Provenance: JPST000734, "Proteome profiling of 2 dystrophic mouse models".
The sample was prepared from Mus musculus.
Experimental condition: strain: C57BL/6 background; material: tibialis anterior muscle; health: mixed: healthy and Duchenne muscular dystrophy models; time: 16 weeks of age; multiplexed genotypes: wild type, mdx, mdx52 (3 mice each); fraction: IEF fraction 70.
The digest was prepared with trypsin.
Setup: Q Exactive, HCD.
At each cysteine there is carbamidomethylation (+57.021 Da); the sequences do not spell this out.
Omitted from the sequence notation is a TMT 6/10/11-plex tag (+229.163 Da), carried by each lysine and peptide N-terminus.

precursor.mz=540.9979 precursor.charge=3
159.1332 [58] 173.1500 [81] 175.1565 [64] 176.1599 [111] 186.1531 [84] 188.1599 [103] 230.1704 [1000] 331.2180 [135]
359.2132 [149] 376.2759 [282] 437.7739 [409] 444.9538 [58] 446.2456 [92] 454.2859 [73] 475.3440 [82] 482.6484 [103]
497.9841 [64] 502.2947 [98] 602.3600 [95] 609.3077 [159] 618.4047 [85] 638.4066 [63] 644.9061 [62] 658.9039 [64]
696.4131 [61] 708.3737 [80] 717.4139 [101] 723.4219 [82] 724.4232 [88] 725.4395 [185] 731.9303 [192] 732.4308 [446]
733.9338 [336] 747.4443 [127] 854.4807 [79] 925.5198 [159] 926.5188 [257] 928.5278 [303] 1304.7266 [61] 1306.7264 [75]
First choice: TKADEKLE
Confidence in the match: 90%
Modified residues: only the fixed ones | Monoisotopic mass: 1619.9703 Da | Mass error: +1.0 ppm | Explained intensity: 30% | Backbone bonds with an ion: 3 of 7 | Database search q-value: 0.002 | Source protein: Transmembrane 6 superfamily member 1 (Tm6sf1, P58749) | Position in protein: 363-370 | Precursor neutral mass: 1619.972 Da
Matched peaks: 230.1704 -> cleaved tag; 437.7739 -> b4^2; 331.2180 -> b1; 747.4443 -> y4; 502.2947 -> b5^2; 618.4047 -> y3